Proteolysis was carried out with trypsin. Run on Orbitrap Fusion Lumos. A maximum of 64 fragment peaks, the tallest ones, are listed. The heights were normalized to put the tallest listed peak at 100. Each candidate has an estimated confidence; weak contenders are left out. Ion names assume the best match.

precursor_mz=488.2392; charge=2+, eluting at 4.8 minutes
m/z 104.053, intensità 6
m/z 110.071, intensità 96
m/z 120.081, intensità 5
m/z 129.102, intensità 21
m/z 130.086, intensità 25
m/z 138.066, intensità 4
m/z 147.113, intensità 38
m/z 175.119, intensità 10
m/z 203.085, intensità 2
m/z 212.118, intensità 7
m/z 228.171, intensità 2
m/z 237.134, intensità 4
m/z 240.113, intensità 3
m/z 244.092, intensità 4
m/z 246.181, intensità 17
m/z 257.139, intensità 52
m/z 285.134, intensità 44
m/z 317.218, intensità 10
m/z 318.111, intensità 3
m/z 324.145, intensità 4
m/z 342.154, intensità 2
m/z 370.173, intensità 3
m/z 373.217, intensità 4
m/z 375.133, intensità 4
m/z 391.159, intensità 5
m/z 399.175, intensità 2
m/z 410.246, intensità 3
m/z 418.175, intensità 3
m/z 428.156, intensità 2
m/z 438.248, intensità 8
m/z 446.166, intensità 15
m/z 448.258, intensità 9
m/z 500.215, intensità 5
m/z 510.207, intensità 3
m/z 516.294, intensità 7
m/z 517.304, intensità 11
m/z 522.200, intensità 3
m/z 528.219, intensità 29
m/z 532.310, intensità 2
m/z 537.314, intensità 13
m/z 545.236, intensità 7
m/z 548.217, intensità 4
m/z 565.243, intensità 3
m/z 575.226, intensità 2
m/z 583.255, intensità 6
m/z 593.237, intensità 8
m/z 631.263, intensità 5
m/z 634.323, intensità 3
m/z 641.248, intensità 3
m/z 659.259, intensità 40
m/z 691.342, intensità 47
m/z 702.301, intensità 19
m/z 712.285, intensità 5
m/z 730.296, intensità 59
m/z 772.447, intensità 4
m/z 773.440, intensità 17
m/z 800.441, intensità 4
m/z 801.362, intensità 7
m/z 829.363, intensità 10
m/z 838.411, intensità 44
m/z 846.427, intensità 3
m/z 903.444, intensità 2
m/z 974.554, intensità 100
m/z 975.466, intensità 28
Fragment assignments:
104.053 Imm-M
110.071 Imm-H
120.081 Imm-F
129.102 y1-H2O
130.086 y1-NH3
147.113 y1
203.085 int. MA
228.171 y2-H2O
244.092 int. GGE
246.181 y2
257.139 a2
285.134 b2
317.218 y3
318.111 int. GEM
324.145 b3-H2O
342.154 b3
375.133 int. GGEM
391.159 int. FGGE
399.175 b4
448.258 y4
510.207 b5-H2O
528.219 b5
631.263 a6
634.323 y6
641.248 b6-H2O
659.259 b6
691.342 y7
702.301 a7
712.285 b7-H2O
730.296 b7
829.363 b8
838.411 y8
975.466 precursor
First choice: HFGGEMAVK
Match confidence: confident, 99%
Could also be: -
PTMs: none
Backbone bonds with an ion: 8 of 8
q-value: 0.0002
Measured neutral mass: 974.464 Da
Residues whose order the peaks leave open: none